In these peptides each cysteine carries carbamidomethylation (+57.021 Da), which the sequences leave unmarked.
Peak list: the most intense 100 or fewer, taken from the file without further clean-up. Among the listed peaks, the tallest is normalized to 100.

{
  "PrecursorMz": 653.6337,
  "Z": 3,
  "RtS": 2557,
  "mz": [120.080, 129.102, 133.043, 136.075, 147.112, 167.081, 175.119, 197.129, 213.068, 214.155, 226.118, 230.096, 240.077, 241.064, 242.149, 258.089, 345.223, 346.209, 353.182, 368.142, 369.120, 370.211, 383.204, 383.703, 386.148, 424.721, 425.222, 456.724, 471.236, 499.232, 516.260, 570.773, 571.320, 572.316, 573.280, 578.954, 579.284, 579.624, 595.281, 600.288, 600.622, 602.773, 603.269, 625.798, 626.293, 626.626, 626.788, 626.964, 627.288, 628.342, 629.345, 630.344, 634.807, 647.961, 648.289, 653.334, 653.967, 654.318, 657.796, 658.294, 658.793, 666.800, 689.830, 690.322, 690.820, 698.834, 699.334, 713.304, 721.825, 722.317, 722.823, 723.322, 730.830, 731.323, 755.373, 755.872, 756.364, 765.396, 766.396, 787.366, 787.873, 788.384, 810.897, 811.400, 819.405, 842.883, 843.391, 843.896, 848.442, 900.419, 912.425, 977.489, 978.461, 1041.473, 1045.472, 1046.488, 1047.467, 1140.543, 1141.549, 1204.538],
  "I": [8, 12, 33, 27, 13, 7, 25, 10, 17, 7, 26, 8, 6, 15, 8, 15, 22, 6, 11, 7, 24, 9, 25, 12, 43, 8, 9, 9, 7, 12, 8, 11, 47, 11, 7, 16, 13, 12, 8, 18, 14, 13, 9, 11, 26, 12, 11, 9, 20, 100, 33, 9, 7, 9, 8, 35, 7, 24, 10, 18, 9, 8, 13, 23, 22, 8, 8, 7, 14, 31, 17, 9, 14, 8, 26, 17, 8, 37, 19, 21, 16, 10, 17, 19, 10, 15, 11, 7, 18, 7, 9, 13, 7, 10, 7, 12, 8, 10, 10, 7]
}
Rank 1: CPQLQQYEM(+15.99)HGPEGLR
How sure: 0.99
Modified residues: oxidation on M9
Monoisotopic mass: 1957.8775 Da
Error: +0.9 ppm
Matched intensity: 65%
Protein: Alpha-2-macroglobulin (A2M, P01023)
Protein positions: 689-704
Species: Homo sapiens
Neutral mass: 1957.879 Da
Annotated peaks:
| m/z | ion |
|---|---|
| 133.043 | a1 |
| 136.075 | Y immonium |
| 175.119 | y1 |
| 214.155 | int QL-CO |
| 226.118 | int PQ |
| 230.096 | a2 |
| 240.077 | b2-H2O |
| 242.149 | int QL |
| 258.089 | b2 |
| 345.223 | y3 |
| 368.142 | b3-H2O |
| 369.120 | b3-NH3 |
| 383.204 | y7++ |
| 383.703 | y7++ 13C |
| 386.148 | b3 |
| 424.721 | y8-CH4SO++ |
| 456.724 | y8++ |
| 471.236 | a4 |
| 499.232 | b4 |
| 570.773 | y10-CH4SO++ |
| 571.320 | y5 |
| 600.288 | y15+++ |
| 600.622 | y15+++ 13C |
| 602.773 | y10++ |
| 603.269 | y10++ 13C |
| 627.288 | b5 |
| 628.342 | y6 |
| 629.345 | y6 13C |
| 630.344 | y6 13C2 |
| 634.807 | y11-CH4SO++ |
| 647.961 | precursor-NH3+++ |
| 648.289 | precursor-NH3+++ 13C |
| 657.796 | y11-H2O++ |
| 658.294 | y11-NH3++ |
| 658.793 | y11-NH3++ 13C |
| 666.800 | y11++ |
| 698.834 | y12-CH4SO++ |
| 699.334 | y12-CH4SO++ 13C |
| 721.825 | y12-H2O++ |
| 722.317 | y12-NH3++ |
| 722.823 | y12-NH3++ 13C |
| 723.322 | y12-NH3++ 13C2 |
| 730.830 | y12++ |
| 755.373 | y13-CH4SO++ |
| 755.872 | y13-CH4SO++ 13C |
| 765.396 | y7 |
| 766.396 | y7 13C |
| 787.366 | y13++ |
| 787.873 | y13++ 13C |
| 842.883 | y14-NH3++ |
| 843.391 | y14-NH3++ 13C |
| 843.896 | y14-NH3++ 13C2 |
| 912.425 | y8 |
| 1041.473 | y9 |
| 1047.467 | b8 |
| 1140.543 | y10-CH4SO |
| 1141.549 | y10-CH4SO 13C |
| 1204.538 | y10 |

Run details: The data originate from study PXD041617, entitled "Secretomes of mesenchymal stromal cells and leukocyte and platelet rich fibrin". Sample from Homo sapiens. The sample: material: L-PRF conditioned medium; extract: conditioned medium, 3 kDa ultrafiltration. For digestion, trypsin was used. Acquired on LTQ Orbitrap Elite with HCD.